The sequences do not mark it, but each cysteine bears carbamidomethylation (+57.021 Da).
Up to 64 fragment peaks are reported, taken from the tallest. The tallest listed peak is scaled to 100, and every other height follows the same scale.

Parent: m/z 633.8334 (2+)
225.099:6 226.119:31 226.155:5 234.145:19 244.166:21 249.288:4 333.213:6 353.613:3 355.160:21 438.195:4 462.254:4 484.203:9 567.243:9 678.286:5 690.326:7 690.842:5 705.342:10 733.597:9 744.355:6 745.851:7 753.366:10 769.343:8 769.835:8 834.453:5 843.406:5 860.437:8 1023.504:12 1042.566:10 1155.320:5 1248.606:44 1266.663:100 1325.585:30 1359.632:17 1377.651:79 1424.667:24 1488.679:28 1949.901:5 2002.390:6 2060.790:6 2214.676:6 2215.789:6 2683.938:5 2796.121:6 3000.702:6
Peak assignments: 244.166 = y2 +PK | 1042.566 = y9 | 225.099 = b2 +SH | 860.437 = b8 | 1023.504 = b9 +Y | 226.155 = y2-H2O | 843.406 = b8-NH3 | 1266.663 = precursor
ID: SHAHSLNIYPK, probable
Modifications: none
Error: +0.5 ppm
Intensity explained: 27%
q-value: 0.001
Neutral mass: 1265.652 Da
Order not shown by the fragments: S1-H2, A3-I8, P10-K11

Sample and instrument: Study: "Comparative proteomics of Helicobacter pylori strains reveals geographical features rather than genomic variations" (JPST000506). Conditions of this sample: organism: Helicobacter pylori. Digestion was done with trypsin.